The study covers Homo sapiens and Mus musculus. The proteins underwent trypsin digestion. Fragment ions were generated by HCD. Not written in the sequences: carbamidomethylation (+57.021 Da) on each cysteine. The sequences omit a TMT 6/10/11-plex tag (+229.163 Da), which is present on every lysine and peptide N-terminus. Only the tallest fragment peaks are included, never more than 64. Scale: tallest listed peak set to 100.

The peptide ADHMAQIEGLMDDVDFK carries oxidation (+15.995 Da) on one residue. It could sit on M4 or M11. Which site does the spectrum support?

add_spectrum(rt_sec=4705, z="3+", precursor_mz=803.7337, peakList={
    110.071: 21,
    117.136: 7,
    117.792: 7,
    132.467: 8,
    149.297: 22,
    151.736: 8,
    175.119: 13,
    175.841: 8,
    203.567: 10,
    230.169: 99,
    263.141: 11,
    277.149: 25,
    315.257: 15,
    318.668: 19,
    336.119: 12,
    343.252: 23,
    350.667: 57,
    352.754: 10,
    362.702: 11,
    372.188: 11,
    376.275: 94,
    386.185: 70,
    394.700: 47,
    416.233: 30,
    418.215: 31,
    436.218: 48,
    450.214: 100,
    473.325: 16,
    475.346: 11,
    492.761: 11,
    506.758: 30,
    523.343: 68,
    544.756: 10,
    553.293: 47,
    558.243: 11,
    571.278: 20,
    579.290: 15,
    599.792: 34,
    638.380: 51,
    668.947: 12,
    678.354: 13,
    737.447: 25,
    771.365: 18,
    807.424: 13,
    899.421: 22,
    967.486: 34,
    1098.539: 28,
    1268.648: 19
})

Fits M4, not M11: b4^2 at 350.667, b5^2 at 386.185 and b6^2 at 450.214. Modified at M4: ADHM(ox)AQIEGLMDDVDFK.

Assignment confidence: very strong
Fragment matches: 110.07 -> immonium H | 230.17 -> tag ion | 277.15 -> b3^2 | 350.67 -> b4^2 | 376.28 -> y1 | 386.19 -> b5^2 | 416.23 -> b2 | 450.21 -> b6^2 | 506.76 -> b7^2 | 523.34 -> y2 | 553.29 -> b3 | 571.28 -> b8^2 | 599.79 -> b9^2 | 737.45 -> y4 | 771.37 -> b5 | 899.42 -> b6 | 967.49 -> y6 | 1098.54 -> y7 | 1268.65 -> y9